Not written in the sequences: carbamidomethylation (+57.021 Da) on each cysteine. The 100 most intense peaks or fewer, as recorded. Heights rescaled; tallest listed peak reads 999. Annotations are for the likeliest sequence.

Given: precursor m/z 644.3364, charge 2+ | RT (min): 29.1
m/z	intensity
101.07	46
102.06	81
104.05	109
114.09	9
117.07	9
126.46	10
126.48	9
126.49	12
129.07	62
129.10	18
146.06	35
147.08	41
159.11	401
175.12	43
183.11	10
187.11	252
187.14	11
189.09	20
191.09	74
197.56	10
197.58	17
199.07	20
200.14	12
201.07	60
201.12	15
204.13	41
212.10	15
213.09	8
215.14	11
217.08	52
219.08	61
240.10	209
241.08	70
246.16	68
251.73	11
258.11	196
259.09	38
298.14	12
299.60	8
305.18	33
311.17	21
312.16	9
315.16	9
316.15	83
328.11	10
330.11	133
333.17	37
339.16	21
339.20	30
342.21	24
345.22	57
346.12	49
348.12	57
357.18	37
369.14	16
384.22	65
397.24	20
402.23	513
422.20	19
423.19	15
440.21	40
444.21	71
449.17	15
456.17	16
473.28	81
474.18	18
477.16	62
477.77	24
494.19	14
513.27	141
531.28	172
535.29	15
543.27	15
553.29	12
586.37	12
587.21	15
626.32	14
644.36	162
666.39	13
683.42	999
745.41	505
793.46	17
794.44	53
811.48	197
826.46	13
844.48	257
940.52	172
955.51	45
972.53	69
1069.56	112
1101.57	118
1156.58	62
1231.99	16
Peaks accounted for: 204.13 is y2 | 305.18 is y3 | 402.23 is y4 | 531.28 is y5 | 745.41 is y7 | 844.48 is y8 | 972.53 is y9 | 1101.57 is y10 | 187.11 is b2 | 316.15 is b3 | 444.21 is b4 | 543.27 is b5 | 129.10 is y1-H2O | 384.22 is y4-H2O | 513.27 is y5-H2O | 826.46 is y8-H2O | 955.51 is y9-NH3 | 477.77 is y9-H2O^2+ | 298.14 is b3-H2O | 159.11 is a2 | 183.11 is int. VT-H2O | 187.14 is int. TI-CO | 201.12 is int. VT | 215.14 is int. TI | 240.10 is int. EQ-H2O | 258.11 is int. EQ | 339.16 is int. VEQ-H2O | 357.18 is int. VEQ | 101.07 is Imm-Q | 102.06 is Imm-E
Proposed sequence: SVEQVTIEPTGK
Est. probability: 90%
Not ruled out: none found
Modified residues: none
Molecular formula: C55H94N14O21
Intensity explained: 50%
Cleavages seen: 8 of 11
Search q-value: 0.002

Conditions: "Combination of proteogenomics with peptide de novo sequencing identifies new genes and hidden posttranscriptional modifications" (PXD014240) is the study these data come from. The origin of the sample is Sordaria macrospora. Experimental condition: strain: R19027 (wild type); genotype: wild type; genome: PRJNA391581; material: mycelium; time: 7 days; medium: BMM liquid medium; method: trypsin digestion, pH 8. Cleavage enzyme: trypsin.